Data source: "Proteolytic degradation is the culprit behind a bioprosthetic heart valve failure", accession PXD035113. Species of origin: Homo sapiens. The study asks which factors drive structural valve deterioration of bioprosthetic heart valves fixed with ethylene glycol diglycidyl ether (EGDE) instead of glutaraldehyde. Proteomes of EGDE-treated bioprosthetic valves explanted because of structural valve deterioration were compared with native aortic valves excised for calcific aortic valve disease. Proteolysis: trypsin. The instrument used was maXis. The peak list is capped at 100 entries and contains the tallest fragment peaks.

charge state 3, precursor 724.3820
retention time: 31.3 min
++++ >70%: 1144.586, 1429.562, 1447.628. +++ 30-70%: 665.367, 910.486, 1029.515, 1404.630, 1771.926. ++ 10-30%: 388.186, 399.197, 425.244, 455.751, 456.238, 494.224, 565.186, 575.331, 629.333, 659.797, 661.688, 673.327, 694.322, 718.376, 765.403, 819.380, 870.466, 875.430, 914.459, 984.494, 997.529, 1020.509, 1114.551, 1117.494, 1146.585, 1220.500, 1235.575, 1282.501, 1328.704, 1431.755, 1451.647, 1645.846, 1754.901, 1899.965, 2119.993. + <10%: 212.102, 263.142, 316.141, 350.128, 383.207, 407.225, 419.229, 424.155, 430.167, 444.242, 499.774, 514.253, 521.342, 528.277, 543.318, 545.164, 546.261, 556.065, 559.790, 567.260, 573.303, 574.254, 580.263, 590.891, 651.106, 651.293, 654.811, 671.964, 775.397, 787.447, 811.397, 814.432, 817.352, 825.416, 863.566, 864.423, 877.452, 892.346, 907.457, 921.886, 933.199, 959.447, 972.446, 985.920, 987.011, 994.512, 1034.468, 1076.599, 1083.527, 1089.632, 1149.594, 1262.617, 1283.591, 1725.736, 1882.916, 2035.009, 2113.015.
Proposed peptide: IGTQQDSIAIFSPTHGMVIR (very high, 99%)
Theoretical neutral mass: 2170.1205 Da
Bond coverage: 11 of 19
Species: Homo sapiens
Observed mass: 2170.124 Da
Residues whose order the peaks leave open: G2-T3, D6-I8, T14-H15, G16-R20
Matched peaks: {"y7++": 407.225, "internal-AIFS": 419.229, "y8++": 455.751, "b5": 528.277, "y5": 575.331, "y11++": 629.333, "prec-H2O+++": 718.376, "b8-H2O": 825.416, "y16-H2O++": 877.452, "y8": 910.486, "b9": 914.459, "y9": 997.529, "y19-H2O++": 1020.509, "y19++": 1029.515, "y10": 1144.586, "y12": 1328.704, "y16-NH3": 1754.901, "y16": 1771.926, "y17-NH3": 1882.916, "y17": 1899.965}